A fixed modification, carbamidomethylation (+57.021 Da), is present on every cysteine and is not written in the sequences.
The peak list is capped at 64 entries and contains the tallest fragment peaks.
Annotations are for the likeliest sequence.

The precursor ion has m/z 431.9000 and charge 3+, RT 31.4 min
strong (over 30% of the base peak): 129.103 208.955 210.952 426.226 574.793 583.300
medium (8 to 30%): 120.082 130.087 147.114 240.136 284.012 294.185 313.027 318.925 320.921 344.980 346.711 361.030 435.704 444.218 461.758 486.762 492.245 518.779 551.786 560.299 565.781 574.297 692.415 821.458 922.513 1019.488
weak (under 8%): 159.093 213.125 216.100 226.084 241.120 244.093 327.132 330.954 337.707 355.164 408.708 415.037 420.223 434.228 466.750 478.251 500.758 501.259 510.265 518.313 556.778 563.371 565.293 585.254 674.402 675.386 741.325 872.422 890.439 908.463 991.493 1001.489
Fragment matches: y1 = 147.114, y2 = 294.185, y4 = 563.371, y5 = 692.415, y5^2 = 346.711, y6 = 821.458, y7 = 922.513, y7^2 = 461.758, y8^2 = 518.779, y9^2 = 583.300, b7^2 = 444.218, b8^2 = 500.758, b9^2 = 574.297, y1-H2O = 129.103, y1-NH3 = 130.087, y5-H2O = 674.402, y5-NH3 = 675.386, y5-H2O^2 = 337.707, y8-NH3^2 = 510.265, y9-NH3^2 = 574.793, b2-H2O = 240.136, b2-NH3 = 241.120, b3-NH3 = 355.164, b5-NH3 = 585.254, b7-NH3^2 = 435.704, b8-NH3^2 = 492.245, b9-H2O^2 = 565.293, b9-NH3^2 = 565.781, prec-NH3^3 = 426.226, internal NT = 216.100, internal EN-H2O = 226.084, internal EN = 244.093, imm. F = 120.082, b8^2 isotope = 501.259
Proposed sequence: KENTEERLFK
Estimated confidence: confident
Elemental formula: C56H92N16O19 | Calculated monoisotopic mass: 1292.6725 Da | Precursor error: +4.4 ppm | Backbone bonds with an ion: 9 of 9 | Protein match: Serpin B6 (SERPINB6, P35237)

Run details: Sampled organism(s): Homo sapiens. Fragmentation technique: HCD.